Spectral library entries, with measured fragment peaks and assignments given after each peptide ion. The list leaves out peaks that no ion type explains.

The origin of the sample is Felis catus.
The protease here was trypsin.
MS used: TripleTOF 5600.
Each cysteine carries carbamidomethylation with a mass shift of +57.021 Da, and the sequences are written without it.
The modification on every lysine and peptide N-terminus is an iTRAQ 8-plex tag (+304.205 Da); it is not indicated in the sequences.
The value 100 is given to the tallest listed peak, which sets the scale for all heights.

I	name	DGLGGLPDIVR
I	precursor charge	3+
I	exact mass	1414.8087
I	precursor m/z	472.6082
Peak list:
158.092 [14] y1-NH3
175.116 [82] y1
185.090 [17] int(PD-CO)
213.086 [56] int(PD)
257.162 [19] y2-NH3
274.186 [19] y2
276.165 [10] y8+++
387.272 [42] y3
420.234 [37] b1
449.263 [13] a2
477.258 [100] b2
502.300 [42] y4
562.345 [15] a3
582.329 [10] y5-NH3
590.356 [10] b3
599.350 [66] y5
647.354 [24] b4
704.379 [33] b5
769.464 [11] y7
$$$$
Certainty: 0.99